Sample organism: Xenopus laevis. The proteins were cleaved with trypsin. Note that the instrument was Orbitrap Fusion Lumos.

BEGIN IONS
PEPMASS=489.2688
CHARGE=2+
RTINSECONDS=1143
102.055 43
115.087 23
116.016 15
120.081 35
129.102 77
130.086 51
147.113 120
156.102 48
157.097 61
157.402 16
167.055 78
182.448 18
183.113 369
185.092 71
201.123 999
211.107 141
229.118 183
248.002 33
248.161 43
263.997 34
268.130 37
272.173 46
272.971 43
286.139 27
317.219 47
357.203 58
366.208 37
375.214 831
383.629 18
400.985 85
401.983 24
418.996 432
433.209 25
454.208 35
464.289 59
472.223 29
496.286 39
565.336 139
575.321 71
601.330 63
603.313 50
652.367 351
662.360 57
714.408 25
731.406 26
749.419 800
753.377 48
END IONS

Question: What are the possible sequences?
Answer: EVPSTFGIK
P(correct): 0.99
Other possibilities: nothing close

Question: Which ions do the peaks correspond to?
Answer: a(1) 102.055, imm(F) 120.081, y(1)-H2O 129.102, y(1)-NH3 130.086, y(1) 147.113, internal PS-CO 157.097, internal PS 185.092, a(2) 201.123, b(2)-H2O 211.107, b(2) 229.118, internal PST-H2O 268.130, internal PST 286.139, y(3) 317.219, y(7)-H2O^2 366.208, y(7)^2 375.214, internal PSTF 433.209, y(4) 464.289, y(5) 565.336, internal PSTFGI 603.313, y(6) 652.367, y(7)-H2O 731.406, y(7) 749.419

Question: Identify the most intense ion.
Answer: The peak at m/z 201.123 is the ion a(2), which here means the first 2 residues (EV), charge 1+, minus CO.

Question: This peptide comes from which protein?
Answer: Nuclear pore complex protein Nup153 (ranbp2.L, A0A8J1MB46), residues 1694 to 1702.

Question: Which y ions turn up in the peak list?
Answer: y1, y3, y4, y5, y6 and y7.

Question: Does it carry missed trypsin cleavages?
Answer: Zero missed sites.